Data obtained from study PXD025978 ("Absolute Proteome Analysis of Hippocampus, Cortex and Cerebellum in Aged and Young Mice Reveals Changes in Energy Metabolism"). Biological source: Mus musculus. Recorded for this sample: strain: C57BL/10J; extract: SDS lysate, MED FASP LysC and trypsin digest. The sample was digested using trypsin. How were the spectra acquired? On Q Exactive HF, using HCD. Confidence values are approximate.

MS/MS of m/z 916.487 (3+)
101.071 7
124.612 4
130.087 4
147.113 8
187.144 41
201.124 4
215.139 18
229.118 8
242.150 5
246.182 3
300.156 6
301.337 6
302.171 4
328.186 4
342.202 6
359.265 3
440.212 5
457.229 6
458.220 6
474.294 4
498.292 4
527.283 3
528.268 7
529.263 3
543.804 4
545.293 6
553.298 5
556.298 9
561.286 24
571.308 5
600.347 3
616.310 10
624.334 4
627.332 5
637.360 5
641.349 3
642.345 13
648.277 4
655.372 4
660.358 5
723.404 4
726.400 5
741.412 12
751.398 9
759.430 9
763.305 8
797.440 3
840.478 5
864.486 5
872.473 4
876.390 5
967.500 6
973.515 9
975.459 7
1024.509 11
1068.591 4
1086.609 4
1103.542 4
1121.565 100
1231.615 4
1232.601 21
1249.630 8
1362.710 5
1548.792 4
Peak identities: 147.11 y1 +K, 246.18 y2 +V, 359.27 y3 +L, 474.29 y4 +D, 637.36 y5 +Y, 751.40 y6 +N, 864.49 y7 +I, 967.50 y8 +C, 1024.51 y9 +G, 1121.57 y10 +P, 561.29 y10^2+, 1249.63 y11 +Q, 1362.71 y12 +I, 1548.79 y14 +DA, 215.14 b2 +TI, 302.17 b3 +S, 660.36 b7, 759.43 b8 +V, 973.52 b10 +VD, 1086.61 b11 +L, 130.09 y1-17, 1103.54 y10-18, 1231.62 y11-18, 1232.60 y11-17, 616.31 y11-18^2+, 458.22 b5-18, 571.31 b6-18, 642.35 b7-18, 741.41 b8-18, 840.48 b9-18, 1068.59 b11-18, 187.14 a2, 201.12 internal IS, 229.12 internal DL, 242.15 internal IQ, 300.16 internal IDA, 328.19 internal VDL, 342.20 internal DLI, 457.23 internal DLID, 648.28 internal PGCINY, 101.07 imm(Q)
Rank 1: TISSSLAVVDLIDAIQPGCINYDLVK - 0.99
PTMs: none | Intensity explained: 79% | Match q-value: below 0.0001 | Protein match: Plastin-3 (Pls3, Q99K51) | Residues: 548-573